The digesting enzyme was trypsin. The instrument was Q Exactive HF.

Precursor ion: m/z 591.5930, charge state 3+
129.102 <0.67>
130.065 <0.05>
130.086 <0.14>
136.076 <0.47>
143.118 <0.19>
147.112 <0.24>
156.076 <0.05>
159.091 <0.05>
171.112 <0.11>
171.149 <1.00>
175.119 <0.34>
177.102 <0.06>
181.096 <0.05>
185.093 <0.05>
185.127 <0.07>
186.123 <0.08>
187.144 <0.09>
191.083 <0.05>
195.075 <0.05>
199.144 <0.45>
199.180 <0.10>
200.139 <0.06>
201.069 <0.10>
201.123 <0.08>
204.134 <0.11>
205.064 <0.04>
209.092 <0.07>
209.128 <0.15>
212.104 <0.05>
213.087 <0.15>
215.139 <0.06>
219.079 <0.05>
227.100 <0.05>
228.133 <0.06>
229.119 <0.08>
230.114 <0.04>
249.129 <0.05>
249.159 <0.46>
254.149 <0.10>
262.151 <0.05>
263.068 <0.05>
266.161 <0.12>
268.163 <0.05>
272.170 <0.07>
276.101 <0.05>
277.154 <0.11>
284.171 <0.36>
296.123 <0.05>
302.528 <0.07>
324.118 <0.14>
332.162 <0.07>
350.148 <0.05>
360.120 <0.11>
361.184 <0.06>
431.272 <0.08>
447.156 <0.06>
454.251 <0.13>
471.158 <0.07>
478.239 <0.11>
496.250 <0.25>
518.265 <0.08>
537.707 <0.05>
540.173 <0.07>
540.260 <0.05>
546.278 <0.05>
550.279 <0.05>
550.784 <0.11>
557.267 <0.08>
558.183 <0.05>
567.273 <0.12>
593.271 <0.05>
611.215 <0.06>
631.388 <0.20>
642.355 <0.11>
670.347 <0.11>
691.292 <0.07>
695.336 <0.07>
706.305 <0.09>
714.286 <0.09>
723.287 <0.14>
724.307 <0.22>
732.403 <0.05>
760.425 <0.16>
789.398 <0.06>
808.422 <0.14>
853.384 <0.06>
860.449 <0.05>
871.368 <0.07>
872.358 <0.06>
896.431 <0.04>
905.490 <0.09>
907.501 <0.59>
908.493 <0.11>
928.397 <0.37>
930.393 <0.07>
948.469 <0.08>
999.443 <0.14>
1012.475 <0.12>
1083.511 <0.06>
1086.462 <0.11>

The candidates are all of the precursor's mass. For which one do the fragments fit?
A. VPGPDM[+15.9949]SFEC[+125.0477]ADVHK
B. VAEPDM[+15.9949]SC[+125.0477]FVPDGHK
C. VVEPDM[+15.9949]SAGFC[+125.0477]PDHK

Chosen: C (VVEPDM[+15.9949]SAGFC[+125.0477]PDHK). Matched b and y ions: 3 for A, 3 for B and 11 for C.

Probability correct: 99%
Matched peaks:
- 129.10: y1-H2O
- 130.09: y1-NH3
- 147.11: y1
- 171.15: a2
- 199.14: b2
- 266.16: y2-H2O
- 284.17: y2
- 350.15: internal PDH
- 360.12: internal PDM[+15.9949]
- 447.16: internal PDM[+15.9949]S
- 478.24: y4-H2O
- 496.25: y4
- 540.26: b5
- 691.29: y12-CH4SO^2
- 706.31: y5-H2O
- 714.29: y12-H2O^2
- 723.29: y12^2
- 724.31: y5
- 871.37: y6
- 928.40: y7
- 999.44: y8
- 1086.46: y9
Further peaks fit a co-eluting peptide: YIFESIGAKR/2 at m/z 592.33, with y1 175.12, b2 277.15, y4 431.27, y6 631.39, y7 760.43, y8 907.50